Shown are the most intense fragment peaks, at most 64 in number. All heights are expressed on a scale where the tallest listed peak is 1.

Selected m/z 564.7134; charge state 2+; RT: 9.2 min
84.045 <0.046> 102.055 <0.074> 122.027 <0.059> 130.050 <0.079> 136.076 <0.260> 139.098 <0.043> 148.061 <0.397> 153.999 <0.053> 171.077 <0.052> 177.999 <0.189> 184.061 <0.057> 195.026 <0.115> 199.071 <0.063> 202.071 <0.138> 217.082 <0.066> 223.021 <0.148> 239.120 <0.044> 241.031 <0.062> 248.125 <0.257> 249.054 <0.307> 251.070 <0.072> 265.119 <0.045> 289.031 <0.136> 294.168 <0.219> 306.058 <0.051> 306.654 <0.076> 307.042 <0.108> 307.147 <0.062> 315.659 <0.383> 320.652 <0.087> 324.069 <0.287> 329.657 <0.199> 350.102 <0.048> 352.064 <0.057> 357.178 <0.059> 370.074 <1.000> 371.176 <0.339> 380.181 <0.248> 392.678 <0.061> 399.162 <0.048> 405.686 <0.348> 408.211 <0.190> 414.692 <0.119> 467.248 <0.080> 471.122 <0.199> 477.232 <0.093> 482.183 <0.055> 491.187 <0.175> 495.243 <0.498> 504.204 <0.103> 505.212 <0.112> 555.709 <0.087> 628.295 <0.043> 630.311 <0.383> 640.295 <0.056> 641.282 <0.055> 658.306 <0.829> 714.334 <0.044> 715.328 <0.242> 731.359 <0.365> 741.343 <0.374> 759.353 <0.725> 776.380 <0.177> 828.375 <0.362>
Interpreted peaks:
148.061,y1
370.074,y2
471.122,y3
294.168,b2
408.211,b3
495.243,b4
248.125,b4^2
658.306,b5
329.657,b5^2
759.353,b6
380.181,b6^2
491.187,b7^2
130.050,y1-H2O
352.064,y2-H2O
477.232,b4-H2O
239.120,b4-H2O^2
640.295,b5-H2O
641.282,b5-NH3
320.652,b5-H2O^2
741.343,b6-H2O
371.176,b6-H2O^2
482.183,b7-H2O^2
467.248,a4
630.311,a5
731.359,a6
555.709,parent-H2O^2
265.119,int(YT)
306.058,int(TC(+119.00)-H2O)
324.069,int(TC(+119.00))
84.045,imm(E-H2O)
102.055,imm(E)
136.076,imm(Y)
Peptide call: RHNSYTC(+119.00)E (fairly confident, 90%)
Modified residues: cysteinylation on C7 | Elemental formula: C43H65N15O17S2 | Calculated monoisotopic mass: 1127.4124 Da | Residues whose order the peaks leave open: R1-H2

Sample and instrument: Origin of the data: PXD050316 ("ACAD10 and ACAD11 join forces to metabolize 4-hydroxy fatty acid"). The sample was taken from Homo sapiens. Recorded for this sample: material: cell lysate affinity pull-down; extract: anti-HA pull-down. Digested with Glu-C. Instrument: Orbitrap Fusion Lumos (fragmentation by HCD).